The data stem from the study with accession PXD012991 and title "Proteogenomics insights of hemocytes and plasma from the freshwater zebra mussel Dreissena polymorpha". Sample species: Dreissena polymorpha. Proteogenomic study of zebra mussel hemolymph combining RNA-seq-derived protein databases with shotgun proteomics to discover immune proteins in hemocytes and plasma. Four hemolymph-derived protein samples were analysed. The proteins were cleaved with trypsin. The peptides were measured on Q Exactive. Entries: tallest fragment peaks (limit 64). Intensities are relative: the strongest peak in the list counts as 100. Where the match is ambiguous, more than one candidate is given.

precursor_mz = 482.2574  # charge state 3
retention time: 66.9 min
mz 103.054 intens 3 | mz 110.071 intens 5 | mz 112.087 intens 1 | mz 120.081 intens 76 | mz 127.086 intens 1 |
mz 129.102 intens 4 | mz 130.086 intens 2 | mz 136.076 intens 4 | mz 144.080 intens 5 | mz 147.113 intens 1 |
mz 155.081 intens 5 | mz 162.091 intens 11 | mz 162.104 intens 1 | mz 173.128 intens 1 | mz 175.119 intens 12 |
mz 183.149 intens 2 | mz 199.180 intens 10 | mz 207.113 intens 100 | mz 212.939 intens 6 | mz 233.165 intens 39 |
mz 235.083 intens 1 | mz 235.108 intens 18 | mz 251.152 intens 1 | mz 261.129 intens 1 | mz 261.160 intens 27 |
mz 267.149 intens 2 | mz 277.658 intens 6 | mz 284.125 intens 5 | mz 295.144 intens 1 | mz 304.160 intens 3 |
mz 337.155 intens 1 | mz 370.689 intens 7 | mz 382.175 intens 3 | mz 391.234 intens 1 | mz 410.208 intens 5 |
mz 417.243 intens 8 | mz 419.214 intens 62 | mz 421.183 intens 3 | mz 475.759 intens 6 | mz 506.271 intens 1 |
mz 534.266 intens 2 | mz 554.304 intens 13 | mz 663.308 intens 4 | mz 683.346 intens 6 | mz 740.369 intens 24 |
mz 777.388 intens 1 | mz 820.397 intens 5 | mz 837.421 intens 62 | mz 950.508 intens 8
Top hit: SFFLLPGEHLER (0.99)
Formula: C68H101N17O18 | Theoretical neutral mass: 1443.7510 Da | Explained intensity: 90% | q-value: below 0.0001 | Source protein: Major vault protein (DPMN_006626, A0A9D4MRT3) | Position in protein: 308-319
Peak assignments: {"110.071": "imm(H)", "112.087": "imm(R-NH3)", "120.081": "imm(F)", "127.086": "internal PG-CO", "155.081": "internal PG", "175.119": "y1", "207.113": "a2", "233.165": "internal FL-CO", "235.108": "b2", "251.152": "internal HL", "261.160": "internal FL", "267.149": "internal FF-CO", "277.658": "y4²⁺", "284.125": "internal PGE", "295.144": "internal FF", "304.160": "y2", "370.689": "y6²⁺", "382.175": "b3", "410.208": "y7-H2O²⁺", "417.243": "y3", "419.214": "y7²⁺", "421.183": "internal PGEH", "475.759": "y8²⁺", "534.266": "internal PGEHL", "554.304": "y4", "663.308": "internal PGEHLE", "683.346": "y5", "740.369": "y6", "820.397": "y7-NH3", "837.421": "y7", "950.508": "y8"}